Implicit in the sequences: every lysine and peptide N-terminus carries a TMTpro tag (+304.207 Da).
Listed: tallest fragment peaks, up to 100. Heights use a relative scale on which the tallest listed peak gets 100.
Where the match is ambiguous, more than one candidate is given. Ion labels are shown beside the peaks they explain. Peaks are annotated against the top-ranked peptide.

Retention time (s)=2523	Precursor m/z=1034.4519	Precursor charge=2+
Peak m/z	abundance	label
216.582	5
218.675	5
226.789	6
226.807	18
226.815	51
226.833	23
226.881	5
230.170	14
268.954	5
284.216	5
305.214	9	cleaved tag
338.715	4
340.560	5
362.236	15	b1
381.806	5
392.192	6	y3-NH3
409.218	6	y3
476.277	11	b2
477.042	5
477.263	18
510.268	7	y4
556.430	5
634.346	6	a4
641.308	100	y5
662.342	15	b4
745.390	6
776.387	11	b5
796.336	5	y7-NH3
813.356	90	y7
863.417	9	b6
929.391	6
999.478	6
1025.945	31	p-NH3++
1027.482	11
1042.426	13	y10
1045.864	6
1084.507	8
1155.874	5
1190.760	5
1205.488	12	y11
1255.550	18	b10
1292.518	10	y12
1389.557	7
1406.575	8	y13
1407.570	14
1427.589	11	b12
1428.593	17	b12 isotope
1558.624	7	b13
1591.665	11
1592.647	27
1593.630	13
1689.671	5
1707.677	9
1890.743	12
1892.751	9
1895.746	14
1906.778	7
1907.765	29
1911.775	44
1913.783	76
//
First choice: GNGENSYGGN[Deamidated]GDMTYAR
Reliability: 99%
Modified residues: deamidation on N10
Theoretical neutral mass: 2066.8924 Da
Precursor mass error: -1.5 ppm
Order not fixed by the main ion series: G3-E4, G8-N10, G11-D12, Y15-R17

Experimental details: Proteins were subjected to digestion with trypsin. MS used: Orbitrap Fusion Lumos.